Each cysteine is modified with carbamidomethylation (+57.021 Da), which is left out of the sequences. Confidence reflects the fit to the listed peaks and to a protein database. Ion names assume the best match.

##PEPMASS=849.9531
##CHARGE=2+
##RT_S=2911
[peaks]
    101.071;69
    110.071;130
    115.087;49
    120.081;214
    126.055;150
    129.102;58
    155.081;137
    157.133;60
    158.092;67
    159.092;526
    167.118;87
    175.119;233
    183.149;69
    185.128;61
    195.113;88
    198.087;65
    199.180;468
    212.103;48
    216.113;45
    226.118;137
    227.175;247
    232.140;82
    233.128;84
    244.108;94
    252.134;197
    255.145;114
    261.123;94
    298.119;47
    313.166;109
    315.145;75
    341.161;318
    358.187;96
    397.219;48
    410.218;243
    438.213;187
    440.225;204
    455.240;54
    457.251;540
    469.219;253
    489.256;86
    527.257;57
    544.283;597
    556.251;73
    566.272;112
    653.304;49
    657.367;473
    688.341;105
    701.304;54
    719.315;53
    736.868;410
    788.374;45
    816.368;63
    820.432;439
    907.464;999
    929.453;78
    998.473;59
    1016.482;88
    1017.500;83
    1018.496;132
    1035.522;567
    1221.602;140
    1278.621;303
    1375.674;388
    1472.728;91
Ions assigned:
175.119	y1 +R
232.140	y2 +G
457.251	y4 +PQ
544.283	y5 +S
657.367	y6 +L
820.432	y7 +Y
907.464	y8 +S
1035.522	y9 +Q
1221.602	y10 +W
1278.621	y11 +G
1375.674	y12 +P
688.341	y12++
1472.728	y13 +P
736.868	y13++
227.175	b2 +IL
158.092	y1-NH3
440.225	y4-NH3
527.257	y5-NH3
1018.496	y9-NH3
199.180	a2
155.081	internal-PG
167.118	internal-PP-CO
195.113	internal-PP
216.113	internal-GW-CO
226.118	internal-PQ
244.108	internal-GW
252.134	internal-PPG
315.145	internal-WQ
341.161	internal-PGW
438.213	internal-PPGW
469.219	internal-PGWQ
556.251	internal-PGWQS
566.272	internal-PPGWQ
653.304	internal-PPGWQS
719.315	internal-PGWQSY
101.071	immonium Q
159.092	immonium W
Match: ILPPGWQSYLSPQGR - high
Calculated mass: 1697.8889 Da
Matched intensity: 79%
Species: Homo sapiens
Residues whose order the peaks leave open: P12-Q13

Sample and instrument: Sample from Homo sapiens. Experimental condition: clinical group: histologically normal; time: adult; material: monocytes; extract: basic reversed-phase peptide fractionation; method: basic reversed-phase fractionation, LTQ Orbitrap Velos; fraction: 03. Fragmented using HCD.